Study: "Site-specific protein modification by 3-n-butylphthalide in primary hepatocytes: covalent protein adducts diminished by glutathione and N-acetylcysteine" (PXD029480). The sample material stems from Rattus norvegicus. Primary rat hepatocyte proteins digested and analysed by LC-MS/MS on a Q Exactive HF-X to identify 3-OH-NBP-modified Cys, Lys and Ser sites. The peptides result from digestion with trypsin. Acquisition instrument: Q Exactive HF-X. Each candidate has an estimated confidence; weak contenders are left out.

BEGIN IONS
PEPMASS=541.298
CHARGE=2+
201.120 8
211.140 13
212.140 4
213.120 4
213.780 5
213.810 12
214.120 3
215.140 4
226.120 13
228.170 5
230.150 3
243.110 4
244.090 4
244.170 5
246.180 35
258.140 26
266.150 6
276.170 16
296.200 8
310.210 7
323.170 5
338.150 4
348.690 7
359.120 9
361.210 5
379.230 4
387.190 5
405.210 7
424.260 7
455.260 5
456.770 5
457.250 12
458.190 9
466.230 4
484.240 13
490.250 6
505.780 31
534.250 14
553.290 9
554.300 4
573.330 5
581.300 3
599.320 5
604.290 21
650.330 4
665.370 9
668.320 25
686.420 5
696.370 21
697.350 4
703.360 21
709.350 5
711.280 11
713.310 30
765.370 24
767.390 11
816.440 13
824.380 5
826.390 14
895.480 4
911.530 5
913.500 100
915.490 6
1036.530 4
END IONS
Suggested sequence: APPLVNEDVK
Est. probability: 99%
Mods: none
Elemental formula: C48H80N12O16
Matched intensity: 45%
Backbone bonds with an ion: 8 of 9
Protein match: Dolichyl-diphosphooligosaccharide--protein glycosyltransferase subunit 1 (Rpn1, P07153)
Precursor neutral mass: 1080.581 Da
Order not shown by the fragments: V9-K10
Assignments:
* 246.180 = y2
* 361.210 = y3
* 490.250 = y4
* 604.290 = y5
* 703.360 = y6
* 816.440 = y7
* 913.500 = y8
* 457.250 = y8++
* 505.780 = y9++
* 266.150 = b3
* 379.230 = b4
* 228.170 = y2-H2O
* 895.480 = y8-H2O
* 310.210 = internal-PLV
* 359.120 = internal-NED
* 458.190 = internal-VNED
* 668.320 = internal-PLVNED